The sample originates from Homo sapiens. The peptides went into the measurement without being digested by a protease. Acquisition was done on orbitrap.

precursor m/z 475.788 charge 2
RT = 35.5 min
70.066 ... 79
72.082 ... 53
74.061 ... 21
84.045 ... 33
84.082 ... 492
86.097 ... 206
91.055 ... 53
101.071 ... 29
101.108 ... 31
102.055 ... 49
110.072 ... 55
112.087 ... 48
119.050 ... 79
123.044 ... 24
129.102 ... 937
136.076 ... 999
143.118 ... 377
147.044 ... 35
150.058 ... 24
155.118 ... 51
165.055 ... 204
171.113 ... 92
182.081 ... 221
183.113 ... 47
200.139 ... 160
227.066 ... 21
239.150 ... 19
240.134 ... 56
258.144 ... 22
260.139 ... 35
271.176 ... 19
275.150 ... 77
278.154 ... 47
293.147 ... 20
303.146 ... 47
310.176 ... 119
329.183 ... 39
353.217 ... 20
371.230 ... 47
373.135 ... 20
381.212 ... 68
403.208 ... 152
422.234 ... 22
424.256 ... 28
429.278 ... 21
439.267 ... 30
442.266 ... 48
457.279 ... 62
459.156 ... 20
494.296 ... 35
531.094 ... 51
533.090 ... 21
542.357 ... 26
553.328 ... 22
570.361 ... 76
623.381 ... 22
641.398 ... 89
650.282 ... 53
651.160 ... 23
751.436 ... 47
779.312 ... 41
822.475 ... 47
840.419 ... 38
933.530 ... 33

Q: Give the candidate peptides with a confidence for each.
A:
* KAASVIAKY	99%

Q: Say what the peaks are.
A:
m/z 182.081: y1
m/z 310.176: y2
m/z 381.212: y3
m/z 494.296: y4
m/z 751.436: y7
m/z 822.475: y8
m/z 200.139: b2
m/z 271.176: b3
m/z 457.279: b5
m/z 570.361: b6
m/z 641.398: b7
m/z 293.147: y2-17
m/z 183.113: b2-17
m/z 439.267: b5-18
m/z 553.328: b6-17
m/z 623.381: b7-18
m/z 101.108: a1
m/z 240.134: int(ASV-18)
m/z 258.144: int(ASV)
m/z 329.183: int(AASV)
m/z 371.230: int(ASVI)
m/z 72.082: imm. V
m/z 84.082: imm. K-17
m/z 86.097: imm. L/I
m/z 136.076: imm. Y

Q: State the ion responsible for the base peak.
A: At m/z 136.076: imm. Y, corresponding to the immonium ion of tyrosine.

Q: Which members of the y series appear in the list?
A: y1, y2, y3, y4, y7 and y8.

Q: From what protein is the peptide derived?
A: DNA polymerase beta (POLB, P06746), residues 41 to 49.

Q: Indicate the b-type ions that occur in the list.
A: b2, b3, b5, b6 and b7.